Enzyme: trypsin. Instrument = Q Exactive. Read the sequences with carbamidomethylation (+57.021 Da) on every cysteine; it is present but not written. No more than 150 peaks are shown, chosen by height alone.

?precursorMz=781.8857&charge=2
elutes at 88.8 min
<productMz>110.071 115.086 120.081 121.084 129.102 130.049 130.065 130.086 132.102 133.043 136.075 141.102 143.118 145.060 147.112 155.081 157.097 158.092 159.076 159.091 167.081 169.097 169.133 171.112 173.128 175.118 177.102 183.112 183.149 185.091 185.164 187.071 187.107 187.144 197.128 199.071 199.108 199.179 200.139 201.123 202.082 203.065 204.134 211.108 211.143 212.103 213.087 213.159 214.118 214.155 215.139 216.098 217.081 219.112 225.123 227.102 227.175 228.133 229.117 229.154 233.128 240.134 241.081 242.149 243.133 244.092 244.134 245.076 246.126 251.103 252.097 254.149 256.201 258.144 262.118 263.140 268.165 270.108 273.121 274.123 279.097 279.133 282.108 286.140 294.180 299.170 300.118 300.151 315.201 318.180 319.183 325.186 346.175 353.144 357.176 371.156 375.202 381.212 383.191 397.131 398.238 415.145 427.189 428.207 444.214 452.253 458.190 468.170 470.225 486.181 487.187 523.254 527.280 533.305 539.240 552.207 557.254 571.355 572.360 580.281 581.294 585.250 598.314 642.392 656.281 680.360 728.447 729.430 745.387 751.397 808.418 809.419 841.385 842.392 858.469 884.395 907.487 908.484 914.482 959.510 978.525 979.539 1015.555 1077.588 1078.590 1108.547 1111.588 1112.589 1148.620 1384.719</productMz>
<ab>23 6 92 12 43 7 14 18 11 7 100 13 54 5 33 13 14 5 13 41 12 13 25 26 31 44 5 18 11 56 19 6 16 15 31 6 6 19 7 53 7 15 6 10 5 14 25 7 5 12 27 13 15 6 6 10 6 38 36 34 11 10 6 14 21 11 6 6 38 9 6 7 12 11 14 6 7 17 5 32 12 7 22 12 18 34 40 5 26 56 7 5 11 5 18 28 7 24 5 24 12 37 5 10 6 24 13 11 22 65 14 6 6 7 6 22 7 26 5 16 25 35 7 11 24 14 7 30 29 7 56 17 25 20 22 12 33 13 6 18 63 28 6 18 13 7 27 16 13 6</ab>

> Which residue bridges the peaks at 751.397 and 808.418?
With a residue mass of 57.021, glycine (G) matches the gap of 57.021.

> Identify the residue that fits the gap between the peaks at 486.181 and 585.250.
Gap of 99.069 observed, consistent with residue mass 99.068 for valine (V).

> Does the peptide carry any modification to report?
Modifications to report: none.

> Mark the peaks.
120.08,Imm-F
486.18,b5
978.53,y10
185.09,a2
808.42,y8
129.10,y1-18
300.12,b3
415.15,b4
585.25,b6
907.49,y9
147.11,y1
371.16,int PSDA
581.29,y5
213.09,b2
656.28,b7
397.13,b4-18
381.21,y3
452.25,y4
282.11,b3-18
470.23,int PSDAV
294.18,y2
357.18,int DAVA
130.09,y1-17
1077.59,y11
809.42,y8 13C
242.15,int AVA
680.36,y6
487.19,b5 13C
908.48,y9 13C
1148.62,y12
1078.59,y11 13C
458.19,a5
121.08,Imm-F 13C
286.14,int DAV
468.17,b5-18
751.40,y7
557.25,a6

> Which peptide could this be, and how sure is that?
DPSDAVAVGAVEASFK, probability 0.99
Probably mixed in: VQAINELGLSDESQESAPLSVR, 3+, precursor 781.40. Ions: y1 175.12, b2 228.13, b3 299.17, y5 571.36, y6 642.39, y8 858.47